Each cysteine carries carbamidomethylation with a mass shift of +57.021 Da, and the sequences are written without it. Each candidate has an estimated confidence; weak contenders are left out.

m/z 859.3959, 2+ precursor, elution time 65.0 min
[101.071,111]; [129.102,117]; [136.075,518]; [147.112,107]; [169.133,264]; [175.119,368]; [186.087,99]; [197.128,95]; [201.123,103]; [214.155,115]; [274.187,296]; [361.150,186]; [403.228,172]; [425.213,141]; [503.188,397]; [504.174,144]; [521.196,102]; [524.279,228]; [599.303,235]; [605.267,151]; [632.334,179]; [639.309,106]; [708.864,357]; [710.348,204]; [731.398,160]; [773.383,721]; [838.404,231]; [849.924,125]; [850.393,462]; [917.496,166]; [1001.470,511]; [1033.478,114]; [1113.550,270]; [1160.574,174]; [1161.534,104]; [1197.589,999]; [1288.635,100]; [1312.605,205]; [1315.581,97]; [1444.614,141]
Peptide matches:
- QGGYDPVYQADVSYR [99%]
Modifications: none
Mass error: +1.7 ppm
Bonds covered: 10 of 14
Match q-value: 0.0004
Protein match: H/ACA ribonucleoprotein complex non-core subunit NAF1 (AXG93_2255s1270, A0A176W7C2)
Measured neutral mass: 1716.777 Da
Peak annotations:
[101.071,111] = a1; [129.102,117] = ?; [136.075,518] = imm(Y); [147.112,107] = ?; [169.133,264] = internal PV-CO; [175.119,368] = y1; [186.087,99] = b2; [197.128,95] = internal PV; [201.123,103] = ?; [214.155,115] = ?; [274.187,296] = ?; [361.150,186] = ?; [403.228,172] = ?; [425.213,141] = y3; [503.188,397] = b5-H2O; [504.174,144] = b5-NH3; [521.196,102] = b5; [524.279,228] = y4; [599.303,235] = y10 2+; [605.267,151] = ?; [632.334,179] = ?; [639.309,106] = y5; [708.864,357] = ?; [710.348,204] = y6; [731.398,160] = ?; [773.383,721] = ?; [838.404,231] = y7; [849.924,125] = ?; [850.393,462] = precursor-H2O 2+; [917.496,166] = ?; [1001.470,511] = y8; [1033.478,114] = ?; [1113.550,270] = ?; [1160.574,174] = ?; [1161.534,104] = ?; [1197.589,999] = y10; [1288.635,100] = ?; [1312.605,205] = y11; [1315.581,97] = ?; [1444.614,141] = ?

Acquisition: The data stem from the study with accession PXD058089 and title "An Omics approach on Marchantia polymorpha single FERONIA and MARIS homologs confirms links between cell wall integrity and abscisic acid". The material is from Marchantia polymorpha. Conditions of this sample: run type: fraction series; material: thallus with rhizoids; pooled conditions: Tak-1, Tak-2, Mpfer-1, Mpmri-1; extract: strong cation exchange fractionation; fraction: SCX fraction 5. Digest: trypsin. Instrument: Q Exactive Plus (fragmentation by HCD).